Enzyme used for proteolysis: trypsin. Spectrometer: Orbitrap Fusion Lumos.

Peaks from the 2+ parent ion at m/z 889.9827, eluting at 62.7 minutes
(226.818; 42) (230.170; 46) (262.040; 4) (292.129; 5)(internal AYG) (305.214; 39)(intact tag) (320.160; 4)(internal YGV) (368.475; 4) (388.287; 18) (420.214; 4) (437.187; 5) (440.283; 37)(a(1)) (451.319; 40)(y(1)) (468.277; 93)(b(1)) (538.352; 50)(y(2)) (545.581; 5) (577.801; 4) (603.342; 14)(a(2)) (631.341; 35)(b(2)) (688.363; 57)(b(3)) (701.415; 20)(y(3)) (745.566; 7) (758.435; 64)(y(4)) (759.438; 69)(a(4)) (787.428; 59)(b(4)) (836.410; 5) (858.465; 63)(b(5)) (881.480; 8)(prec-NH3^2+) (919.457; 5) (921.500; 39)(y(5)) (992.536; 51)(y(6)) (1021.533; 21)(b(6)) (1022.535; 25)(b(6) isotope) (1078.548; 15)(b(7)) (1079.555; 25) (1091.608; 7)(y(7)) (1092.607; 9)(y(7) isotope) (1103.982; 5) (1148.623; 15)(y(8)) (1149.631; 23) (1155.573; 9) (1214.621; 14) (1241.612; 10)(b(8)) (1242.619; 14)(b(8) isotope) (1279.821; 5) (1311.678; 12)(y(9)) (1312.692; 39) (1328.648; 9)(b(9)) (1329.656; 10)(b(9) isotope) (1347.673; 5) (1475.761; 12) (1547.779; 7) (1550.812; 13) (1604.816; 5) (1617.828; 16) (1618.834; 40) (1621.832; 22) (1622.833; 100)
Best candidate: [+304.2071]-YYGVAYGYSK[+304.2071] (prob. 99%)
Mods: a TMTpro tag on the N-terminus and a TMTpro tag on K10 | Share of listed intensity explained: 65% | Cleavages seen: 9 of 9 | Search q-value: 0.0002 | Measured neutral mass: 1777.951 Da